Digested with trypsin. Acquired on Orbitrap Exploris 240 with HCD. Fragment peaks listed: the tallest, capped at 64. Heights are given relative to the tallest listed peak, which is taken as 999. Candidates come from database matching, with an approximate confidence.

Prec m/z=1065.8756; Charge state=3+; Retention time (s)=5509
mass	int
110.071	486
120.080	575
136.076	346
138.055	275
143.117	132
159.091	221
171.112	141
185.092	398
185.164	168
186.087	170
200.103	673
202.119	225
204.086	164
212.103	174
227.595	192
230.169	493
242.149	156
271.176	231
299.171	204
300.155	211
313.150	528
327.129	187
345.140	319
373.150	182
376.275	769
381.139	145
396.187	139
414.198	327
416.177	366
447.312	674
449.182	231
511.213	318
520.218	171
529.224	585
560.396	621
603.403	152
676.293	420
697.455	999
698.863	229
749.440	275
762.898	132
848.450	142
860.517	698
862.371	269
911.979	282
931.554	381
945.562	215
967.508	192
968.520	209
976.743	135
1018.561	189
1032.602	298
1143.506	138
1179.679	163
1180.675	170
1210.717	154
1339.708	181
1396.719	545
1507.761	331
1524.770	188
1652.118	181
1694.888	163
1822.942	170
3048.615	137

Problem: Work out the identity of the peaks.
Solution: 110.071 -> imm. H | 120.080 -> imm. F | 136.076 -> imm. Y | 143.117 -> int IG-CO | 159.091 -> imm. W | 171.112 -> int IG | 185.092 -> b2 | 186.087 -> int QG | 200.103 -> int AQ | 230.169 -> intact tag | 242.149 -> int IQ | 299.171 -> int GIQ | 300.155 -> int DAI | 313.150 -> b3 | 327.129 -> int QTD-H2O | 345.140 -> int QTD | 373.150 -> int WDA | 376.275 -> y1 | 396.187 -> b4-H2O | 414.198 -> b4 | 416.177 -> int AQTD | 447.312 -> y2 | 449.182 -> int DFW | 511.213 -> b5-H2O | 520.218 -> int FWDA | 529.224 -> b5 | 560.396 -> y3 | 676.293 -> b6 | 697.455 -> y4 | 698.863 -> y10²⁺ | 762.898 -> y11²⁺ | 860.517 -> y5 | 862.371 -> b7 | 911.979 -> y15²⁺ | 931.554 -> y6 | 968.520 -> y16²⁺ | 1032.602 -> y7 | 1143.506 -> b10-H2O | 1179.679 -> y8 | 1180.675 -> y8 isotope | 1339.708 -> y9 | 1396.719 -> y10 | 1507.761 -> y11-NH3 | 1524.770 -> y11 | 1694.888 -> y13 | 1822.942 -> y15

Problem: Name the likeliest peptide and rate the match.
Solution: (ac)-AAQTDFWDAIVIGAGIQGC(cam)FTAYHLAK(tmt) (0.99)

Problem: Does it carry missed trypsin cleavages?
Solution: No missed cleavages.

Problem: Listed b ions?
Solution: b2, b3, b4, b5, b6 and b7.